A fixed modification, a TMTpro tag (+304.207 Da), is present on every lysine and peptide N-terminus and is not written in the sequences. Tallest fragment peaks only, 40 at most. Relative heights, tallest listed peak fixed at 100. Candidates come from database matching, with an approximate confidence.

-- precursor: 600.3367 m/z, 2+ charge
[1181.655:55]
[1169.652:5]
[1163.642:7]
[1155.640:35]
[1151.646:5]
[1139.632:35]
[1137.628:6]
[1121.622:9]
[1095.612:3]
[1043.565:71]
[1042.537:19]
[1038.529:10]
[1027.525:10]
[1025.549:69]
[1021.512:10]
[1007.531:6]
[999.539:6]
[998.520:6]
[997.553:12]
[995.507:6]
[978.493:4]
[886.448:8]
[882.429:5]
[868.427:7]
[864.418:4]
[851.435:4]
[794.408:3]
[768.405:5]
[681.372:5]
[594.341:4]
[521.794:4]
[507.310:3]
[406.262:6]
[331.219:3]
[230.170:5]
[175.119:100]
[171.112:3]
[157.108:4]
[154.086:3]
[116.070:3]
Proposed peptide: TTSSSTRR (0.99)
Modifications: only the fixed ones
Protein: Keratin, type II cytoskeletal 1 (KRT1, P04264)
Protein positions: 31-38
Labelled peaks: 157.108 = y1-H2O; 175.119 = y1; 331.219 = y2; 406.262 = b1; 507.310 = b2; 594.341 = b3; 681.372 = b4; 768.405 = b5; 794.408 = y7; 851.435 = b6-H2O; 997.553 = a7; 1025.549 = b7

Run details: The sample originates from Mus musculus. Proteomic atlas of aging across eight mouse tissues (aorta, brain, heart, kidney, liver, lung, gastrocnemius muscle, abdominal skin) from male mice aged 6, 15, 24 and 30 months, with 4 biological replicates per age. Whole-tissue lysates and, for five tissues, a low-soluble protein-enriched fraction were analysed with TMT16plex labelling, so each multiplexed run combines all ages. Sample conditions: strain: C57BL/6J; genotype: wild type; mixed in run: ages 6, 15, 24 and 30 months. Proteolysis: trypsin. The mass spectrometer was Orbitrap Fusion Lumos.